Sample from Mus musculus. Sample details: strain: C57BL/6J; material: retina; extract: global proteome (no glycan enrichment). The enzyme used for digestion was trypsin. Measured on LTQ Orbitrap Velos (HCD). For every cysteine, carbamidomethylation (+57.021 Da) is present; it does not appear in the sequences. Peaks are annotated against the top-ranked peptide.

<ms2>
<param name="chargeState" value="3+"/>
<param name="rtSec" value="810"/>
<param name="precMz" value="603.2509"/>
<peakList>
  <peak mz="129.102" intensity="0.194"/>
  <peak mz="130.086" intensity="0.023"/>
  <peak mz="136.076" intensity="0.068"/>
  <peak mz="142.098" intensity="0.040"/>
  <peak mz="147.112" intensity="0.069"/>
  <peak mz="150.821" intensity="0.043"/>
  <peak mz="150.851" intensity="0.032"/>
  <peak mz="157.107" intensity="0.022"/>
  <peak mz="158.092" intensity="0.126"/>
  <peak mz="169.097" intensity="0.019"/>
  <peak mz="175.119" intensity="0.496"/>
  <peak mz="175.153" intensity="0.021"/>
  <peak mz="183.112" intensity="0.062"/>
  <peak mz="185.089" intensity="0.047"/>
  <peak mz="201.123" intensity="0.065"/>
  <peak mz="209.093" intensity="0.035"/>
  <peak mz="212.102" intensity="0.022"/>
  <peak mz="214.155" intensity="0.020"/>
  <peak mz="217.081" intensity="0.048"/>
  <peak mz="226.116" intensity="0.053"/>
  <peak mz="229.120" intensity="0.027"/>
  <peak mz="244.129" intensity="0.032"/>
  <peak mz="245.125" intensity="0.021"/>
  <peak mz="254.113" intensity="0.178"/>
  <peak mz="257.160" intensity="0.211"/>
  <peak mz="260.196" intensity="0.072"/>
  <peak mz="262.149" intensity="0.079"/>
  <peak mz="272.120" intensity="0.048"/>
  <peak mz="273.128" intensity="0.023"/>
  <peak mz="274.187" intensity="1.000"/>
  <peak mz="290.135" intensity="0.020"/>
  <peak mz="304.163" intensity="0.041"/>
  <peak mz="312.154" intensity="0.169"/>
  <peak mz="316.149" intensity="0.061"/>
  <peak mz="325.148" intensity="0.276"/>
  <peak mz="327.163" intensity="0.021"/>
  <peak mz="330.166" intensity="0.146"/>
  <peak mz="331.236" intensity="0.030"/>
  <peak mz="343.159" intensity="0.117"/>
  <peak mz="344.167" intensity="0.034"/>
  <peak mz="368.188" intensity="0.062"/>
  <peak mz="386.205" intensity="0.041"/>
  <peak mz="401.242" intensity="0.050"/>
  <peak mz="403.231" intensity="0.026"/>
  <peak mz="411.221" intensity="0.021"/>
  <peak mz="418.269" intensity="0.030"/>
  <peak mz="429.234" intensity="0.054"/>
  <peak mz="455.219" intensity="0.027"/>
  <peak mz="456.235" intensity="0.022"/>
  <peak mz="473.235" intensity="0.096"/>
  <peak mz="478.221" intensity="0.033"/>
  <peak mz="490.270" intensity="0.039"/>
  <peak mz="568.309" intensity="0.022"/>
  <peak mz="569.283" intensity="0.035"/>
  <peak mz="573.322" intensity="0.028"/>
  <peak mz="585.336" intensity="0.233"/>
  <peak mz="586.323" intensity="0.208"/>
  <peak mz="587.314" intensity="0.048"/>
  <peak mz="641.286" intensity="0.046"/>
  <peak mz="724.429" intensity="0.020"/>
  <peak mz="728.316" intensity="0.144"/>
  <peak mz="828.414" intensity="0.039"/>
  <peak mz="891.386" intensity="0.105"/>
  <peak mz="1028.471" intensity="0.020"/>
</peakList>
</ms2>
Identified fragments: y1 +R 175.119 | y2 +S 262.149 | y4 +SE 478.221 | y5 +Y 641.286 | y6 +S 728.316 | y7 +Y 891.386 | b2 +DK 244.129 | y1-H2O 157.107 | y1-NH3 158.092 | y2-NH3 245.125 | b2-H2O 226.116 | immonium Y 136.076
Best candidate: DKMM[Oxidation]NGSHYSYSESR
Conf.: 0.55
Competing matches: DKM[Oxidation]MNGSHYSYSESR - 0.40
The peaks do not settle the modification site.
Protein match: Parkinson disease protein 7 homolog (Park7, Q99LX0)
Protein's organism: Mus musculus